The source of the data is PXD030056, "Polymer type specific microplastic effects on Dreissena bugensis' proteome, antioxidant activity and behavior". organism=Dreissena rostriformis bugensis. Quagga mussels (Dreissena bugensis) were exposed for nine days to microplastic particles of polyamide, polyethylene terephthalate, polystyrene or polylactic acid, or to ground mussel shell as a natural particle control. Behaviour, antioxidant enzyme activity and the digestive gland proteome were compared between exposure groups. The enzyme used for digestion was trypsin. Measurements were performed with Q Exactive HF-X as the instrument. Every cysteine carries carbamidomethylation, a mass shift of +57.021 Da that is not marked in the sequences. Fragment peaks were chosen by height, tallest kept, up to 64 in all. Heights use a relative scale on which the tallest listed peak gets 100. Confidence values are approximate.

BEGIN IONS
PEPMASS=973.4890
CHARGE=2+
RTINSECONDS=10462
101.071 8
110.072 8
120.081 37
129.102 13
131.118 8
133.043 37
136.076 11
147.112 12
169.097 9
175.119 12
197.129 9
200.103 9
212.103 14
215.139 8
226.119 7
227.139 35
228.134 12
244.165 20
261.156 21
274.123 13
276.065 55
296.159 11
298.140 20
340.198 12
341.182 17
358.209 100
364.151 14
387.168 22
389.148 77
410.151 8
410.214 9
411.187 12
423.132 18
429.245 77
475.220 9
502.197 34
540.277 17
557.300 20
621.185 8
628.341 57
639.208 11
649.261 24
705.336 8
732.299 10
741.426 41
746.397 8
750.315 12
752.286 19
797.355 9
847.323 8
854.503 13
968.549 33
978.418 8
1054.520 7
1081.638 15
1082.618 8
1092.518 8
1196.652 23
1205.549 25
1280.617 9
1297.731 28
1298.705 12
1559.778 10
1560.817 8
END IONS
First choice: [Acetyl]-ALCDFTDINLLAQAPNK [secure]
Molecular formula: C85H136N22O28S; Calculated monoisotopic mass: 1944.9615 Da; Mass error: +1.0 ppm; Share of listed intensity explained: 79%; Neutral mass: 1944.963 Da; Residues whose order the peaks leave open: A1-L2
Matched peaks:
mz,ion
147.112,y1
261.156,y2
358.209,y3
429.245,y4
557.300,y5
628.341,y6
741.426,y7
854.503,y8
968.549,y9
1081.638,y10
1196.652,y11
1297.731,y12
1559.778,y14
227.139,b2
387.168,b3
502.197,b4
649.261,b5
750.315,b6
978.418,b8
1205.549,b10
129.102,y1-H2O
340.198,y3-H2O
341.182,y3-NH3
540.277,y5-NH3
732.299,b6-H2O
847.323,b7-H2O
169.097,internal-AP
200.103,internal-AQ
212.103,internal-PN
228.134,internal-IN
274.123,internal-LC
276.065,internal-CD
364.151,internal-DFT
389.148,internal-LCD
423.132,internal-CDF
101.071,Imm-Q
120.081,Imm-F
133.043,Imm-C(cam)